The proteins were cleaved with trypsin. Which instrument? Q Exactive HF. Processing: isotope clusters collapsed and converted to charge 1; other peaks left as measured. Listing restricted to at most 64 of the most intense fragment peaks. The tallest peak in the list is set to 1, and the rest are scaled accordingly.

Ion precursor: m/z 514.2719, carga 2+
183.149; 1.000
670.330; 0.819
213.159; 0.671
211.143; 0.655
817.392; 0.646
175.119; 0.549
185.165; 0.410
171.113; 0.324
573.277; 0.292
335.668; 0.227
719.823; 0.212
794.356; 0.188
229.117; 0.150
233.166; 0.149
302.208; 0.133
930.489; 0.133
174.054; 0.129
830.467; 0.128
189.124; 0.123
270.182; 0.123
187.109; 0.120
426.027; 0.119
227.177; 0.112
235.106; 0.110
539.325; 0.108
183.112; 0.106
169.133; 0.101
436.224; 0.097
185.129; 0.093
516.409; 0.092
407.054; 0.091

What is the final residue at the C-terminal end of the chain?
Arginine, i.e. R.

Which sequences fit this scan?
PIFPPWDR [0.99]

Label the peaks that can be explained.
- y1 +R, 175.119
- y4 +PWD, 573.277
- y5 +P, 670.330
- y5²⁺, 335.668
- y6 +F, 817.392
- y7 +I, 930.489
- b2 +PI, 211.143
- a2, 183.149

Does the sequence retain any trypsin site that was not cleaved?
There are none.

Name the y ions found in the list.
y1, y4, y5, y6 and y7.